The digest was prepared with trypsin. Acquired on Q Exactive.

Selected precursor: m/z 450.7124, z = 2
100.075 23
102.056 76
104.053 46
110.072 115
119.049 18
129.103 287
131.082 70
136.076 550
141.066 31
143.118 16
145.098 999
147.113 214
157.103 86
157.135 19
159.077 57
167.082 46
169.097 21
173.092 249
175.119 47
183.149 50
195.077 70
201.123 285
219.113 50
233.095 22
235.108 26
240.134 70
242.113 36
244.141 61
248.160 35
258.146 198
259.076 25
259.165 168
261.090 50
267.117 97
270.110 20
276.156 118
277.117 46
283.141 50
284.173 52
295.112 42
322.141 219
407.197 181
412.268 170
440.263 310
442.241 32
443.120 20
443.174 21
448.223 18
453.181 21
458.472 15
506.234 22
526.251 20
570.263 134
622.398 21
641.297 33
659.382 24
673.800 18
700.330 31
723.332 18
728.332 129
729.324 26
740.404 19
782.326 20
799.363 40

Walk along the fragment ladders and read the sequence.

The 2+ precursor ion, m/z 450.7124, has neutral mass 899.410 Da.

The y series is read from the C-terminus and starts from water plus a proton (19.018):
y1 147.113: +128.095 = K
y2 276.156: +129.043 = E
y3 407.197: +131.041 = M
y4 570.263: +163.066 = Y
y5 641.297: +71.034 = A
y6 728.332: +87.035 = S
y7 799.363: +71.031 = A
Last y ion to whole peptide (MH+): 101.05 = T

The peptide in the match is TASAYMEK, at 899.406 Da by calculation.

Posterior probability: 0.99
Assignments:
102.056 immonium E
104.053 immonium M
129.103 y1-H2O
131.082 int(AS-CO)
136.076 immonium Y
141.066 int(AS-H2O)
145.098 a2
147.113 y1
159.077 int(AS)
173.092 b2
233.095 int(ME-CO)
235.108 int(AY)
242.113 b3-H2O
258.146 y2-H2O
261.090 int(ME)
267.117 int(YM-CO)
276.156 y2
277.117 y4-NH3(2+)
295.112 int(YM)
322.141 int(SAY)
407.197 y3
453.181 int(SAYM)
570.263 y4
641.297 y5
728.332 y6
799.363 y7